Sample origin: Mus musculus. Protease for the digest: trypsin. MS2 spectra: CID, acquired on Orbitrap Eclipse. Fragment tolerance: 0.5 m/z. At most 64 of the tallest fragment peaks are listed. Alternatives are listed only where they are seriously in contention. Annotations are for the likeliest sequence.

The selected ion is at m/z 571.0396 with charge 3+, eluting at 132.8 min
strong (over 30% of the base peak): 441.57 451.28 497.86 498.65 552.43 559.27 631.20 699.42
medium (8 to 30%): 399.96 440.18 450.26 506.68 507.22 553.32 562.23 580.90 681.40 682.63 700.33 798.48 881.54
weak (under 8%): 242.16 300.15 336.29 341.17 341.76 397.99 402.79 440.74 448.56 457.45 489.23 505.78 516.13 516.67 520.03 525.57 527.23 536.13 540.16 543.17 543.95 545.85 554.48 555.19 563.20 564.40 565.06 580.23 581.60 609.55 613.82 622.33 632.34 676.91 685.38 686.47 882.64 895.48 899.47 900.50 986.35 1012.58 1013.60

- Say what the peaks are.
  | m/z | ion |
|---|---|
| 451.28 | y1 +K[+304.2071] |
| 552.43 | y2 +T |
| 699.42 | y3 +F |
| 457.45 | y5++ +TL |
| 489.23 | b2 +[+304.2071]-AL |
| 685.38 | b4 +PV |
| 798.48 | b5 +L |
| 399.96 | b5++ |
| 899.47 | b6 +T |
| 450.26 | b6++ |
| 1012.58 | b7 +L |
| 507.22 | b7++ |
| 631.20 | b9++ +FT |
| 681.40 | y3-H2O |
| 881.54 | b6-H2O |
| 441.57 | b6-H2O++ |
| 497.86 | b7-H2O++ |
| 553.32 | y2 isotope |
| 700.33 | y3 isotope |
| 882.64 | b6-H2O isotope |
| 900.50 | b6 isotope |

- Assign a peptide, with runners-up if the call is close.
  [+304.2071]-ALPVLTLFTK[+304.2071] (prob. 0.99)

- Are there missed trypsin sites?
  None.

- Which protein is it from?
  Glutaredoxin-like protein C5orf63 homolog (Q9CWB7), residues 28 to 37.

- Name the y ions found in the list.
  y1, y2, y3 and y5.